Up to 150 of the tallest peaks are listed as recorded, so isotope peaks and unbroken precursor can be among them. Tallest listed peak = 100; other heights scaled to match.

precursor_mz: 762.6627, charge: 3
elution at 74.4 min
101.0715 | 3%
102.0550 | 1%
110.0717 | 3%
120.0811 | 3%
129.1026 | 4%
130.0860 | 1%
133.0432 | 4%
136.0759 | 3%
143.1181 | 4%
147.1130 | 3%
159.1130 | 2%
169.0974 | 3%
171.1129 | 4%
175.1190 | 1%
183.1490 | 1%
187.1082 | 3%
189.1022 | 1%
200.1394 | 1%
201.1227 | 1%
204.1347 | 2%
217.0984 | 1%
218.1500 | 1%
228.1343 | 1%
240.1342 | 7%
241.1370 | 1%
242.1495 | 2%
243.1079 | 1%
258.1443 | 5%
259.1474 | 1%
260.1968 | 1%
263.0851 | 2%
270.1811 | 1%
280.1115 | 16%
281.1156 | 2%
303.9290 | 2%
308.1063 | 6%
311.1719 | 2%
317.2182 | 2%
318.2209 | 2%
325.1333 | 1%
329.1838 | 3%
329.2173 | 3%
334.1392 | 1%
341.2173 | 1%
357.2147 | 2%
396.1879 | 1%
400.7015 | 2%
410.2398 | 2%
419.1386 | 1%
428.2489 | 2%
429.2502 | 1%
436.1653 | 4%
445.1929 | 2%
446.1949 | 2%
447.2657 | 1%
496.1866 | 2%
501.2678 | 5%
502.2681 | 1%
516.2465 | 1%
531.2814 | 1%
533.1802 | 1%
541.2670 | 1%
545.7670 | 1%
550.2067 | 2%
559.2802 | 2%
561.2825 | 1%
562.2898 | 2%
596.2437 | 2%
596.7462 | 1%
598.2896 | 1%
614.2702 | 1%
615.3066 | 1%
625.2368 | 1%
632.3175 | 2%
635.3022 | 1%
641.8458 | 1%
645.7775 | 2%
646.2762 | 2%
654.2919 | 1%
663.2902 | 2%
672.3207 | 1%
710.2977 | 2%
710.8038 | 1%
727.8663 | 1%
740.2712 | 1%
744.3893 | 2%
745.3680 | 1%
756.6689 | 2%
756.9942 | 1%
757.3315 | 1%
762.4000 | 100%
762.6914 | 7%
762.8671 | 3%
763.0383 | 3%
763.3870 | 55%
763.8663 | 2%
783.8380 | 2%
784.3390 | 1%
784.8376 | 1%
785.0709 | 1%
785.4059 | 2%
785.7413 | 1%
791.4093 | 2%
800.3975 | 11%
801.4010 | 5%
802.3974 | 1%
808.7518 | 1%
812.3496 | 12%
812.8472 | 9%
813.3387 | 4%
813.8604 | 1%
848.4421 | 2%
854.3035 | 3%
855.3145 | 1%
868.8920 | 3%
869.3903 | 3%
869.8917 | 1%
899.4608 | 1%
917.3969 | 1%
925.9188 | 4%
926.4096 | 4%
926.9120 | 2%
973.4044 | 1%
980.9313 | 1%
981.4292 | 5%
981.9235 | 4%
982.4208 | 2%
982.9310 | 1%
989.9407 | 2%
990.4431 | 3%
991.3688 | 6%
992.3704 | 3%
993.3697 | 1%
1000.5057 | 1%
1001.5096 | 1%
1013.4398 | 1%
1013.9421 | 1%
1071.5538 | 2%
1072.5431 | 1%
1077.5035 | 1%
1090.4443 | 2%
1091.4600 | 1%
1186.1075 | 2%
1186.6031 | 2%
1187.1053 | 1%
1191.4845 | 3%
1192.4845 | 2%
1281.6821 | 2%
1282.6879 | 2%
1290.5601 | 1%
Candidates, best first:
  C[Carbamidomethyl]FQNLGFEVTVHNDC[Carbamidomethyl]SC[Carbamidomethyl]AK [0.99]
Calculated mass: 2284.9664 Da | Precursor error: -0.0 ppm | Source protein: Caspase-7 (Casp7, P97864) | Location: 100-118 | Protein's organism: Mus musculus
Fragment assignments: 280.1115 a2; 812.3496 y14^2; 812.8472 y14^2+i; 991.3688 y8; 308.1063 b2; 981.4292 y17-17^2; 436.1653 b3; 133.0432 a1; 925.9188 y16^2; 129.1026 y1-18; 143.1181 internal LG-28; 981.9235 y17-17^2+i; 171.1129 internal LG; 120.0811 immonium F; 854.3035 y7; 1191.4845 y10; 110.0717 immonium H; 868.8920 y15^2; 147.1130 y1; 869.3903 y15^2+i; 101.0715 immonium Q; 990.4431 y17^2+i; 992.3704 y8+i; 982.4208 y17-17^2+2i; 646.2762 b5-17; 645.7775 y11^2; 663.2902 b5; 1090.4443 y9; 281.1156 a2+i; 989.9407 y17^2; 496.1866 y8^2; 1192.4845 y10+i; 710.2977 y12^2; 783.8380 y13^2; 550.2067 b4; 596.2437 y10^2; 756.6689 p-18^3; 625.2368 y5; 334.1392 internal GFE; 784.3390 y13^2+i; 218.1500 y2; 130.0860 y1-17; 533.1802 b4-17; 869.8917 y15^2+2i; 710.8038 y12^2+i; 200.1394 y2-18; 756.9942 p-17^3; 757.3315 p-17^3+i; 201.1227 y2-17; 243.1079 internal QN; 596.7462 y10^2+i; 1290.5601 y11; 855.3145 y7+i; 980.9313 y17-18^2; 740.2712 y6; 917.3969 y16-17^2; 102.0550 immonium E; 993.3697 y8+2i; 228.1343 internal NL; 982.9310 y17-17^2+3i; 419.1386 b3-17; 784.8376 y13^2+2i

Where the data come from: The origin of the sample is Mus musculus. Sample details: genotype: wild type; health: healthy. Protease used: trypsin. Fragmentation was carried out by HCD, with Q Exactive HF-X as the instrument.